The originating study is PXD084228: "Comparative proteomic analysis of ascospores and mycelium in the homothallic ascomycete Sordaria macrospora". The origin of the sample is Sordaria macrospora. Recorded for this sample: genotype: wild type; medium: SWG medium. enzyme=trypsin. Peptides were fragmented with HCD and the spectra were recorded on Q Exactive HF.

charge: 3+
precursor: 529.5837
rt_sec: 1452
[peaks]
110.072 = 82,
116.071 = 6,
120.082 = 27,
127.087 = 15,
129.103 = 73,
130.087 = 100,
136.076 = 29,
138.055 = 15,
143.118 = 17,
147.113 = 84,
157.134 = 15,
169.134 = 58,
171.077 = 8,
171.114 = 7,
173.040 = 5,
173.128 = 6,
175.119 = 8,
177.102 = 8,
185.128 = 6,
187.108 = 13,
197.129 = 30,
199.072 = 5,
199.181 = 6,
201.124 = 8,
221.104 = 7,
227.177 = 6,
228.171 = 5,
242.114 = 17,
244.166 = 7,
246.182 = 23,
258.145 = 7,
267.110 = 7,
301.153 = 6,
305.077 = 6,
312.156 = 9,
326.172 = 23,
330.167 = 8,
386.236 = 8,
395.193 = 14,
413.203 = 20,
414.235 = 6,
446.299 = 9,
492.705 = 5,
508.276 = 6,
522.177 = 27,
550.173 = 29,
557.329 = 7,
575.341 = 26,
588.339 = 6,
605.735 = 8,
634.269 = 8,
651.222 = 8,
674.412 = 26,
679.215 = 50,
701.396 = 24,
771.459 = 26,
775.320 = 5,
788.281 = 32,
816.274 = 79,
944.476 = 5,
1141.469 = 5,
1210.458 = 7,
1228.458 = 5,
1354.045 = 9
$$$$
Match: C[Pyro-carbamidomethyl]GPDHEHPVESLVK (prob. 0.70)
Measured neutral mass: 1585.729 Da
Fragment annotation:
| m/z | ion |
|---|---|
| 110.07 | Imm-H |
| 129.10 | y1-H2O |
| 130.09 | y1-NH3 |
| 147.11 | y1 |
| 169.13 | internal-PV-CO |
| 173.04 | a2 |
| 173.13 | internal-SL-CO |
| 197.13 | internal-PV |
| 201.12 | internal-SL |
| 228.17 | y2-H2O |
| 246.18 | y2 |
| 267.11 | internal-HE |
| 312.16 | internal-ESL-H2O |
| 326.17 | internal-PVE |
| 330.17 | internal-ESL |
| 386.24 | y7++ |
| 413.20 | internal-PVES |
| 446.30 | y4 |
| 522.18 | a5 |
| 550.17 | b5 |
| 557.33 | y5-H2O |
| 575.34 | y5 |
| 605.74 | b11-H2O++ |
| 651.22 | a6 |
| 674.41 | y6 |
| 679.22 | b6 |
| 771.46 | y7 |
| 788.28 | a7 |
| 816.27 | b7 |
| 1210.46 | b11-H2O |
| 1228.46 | b11 |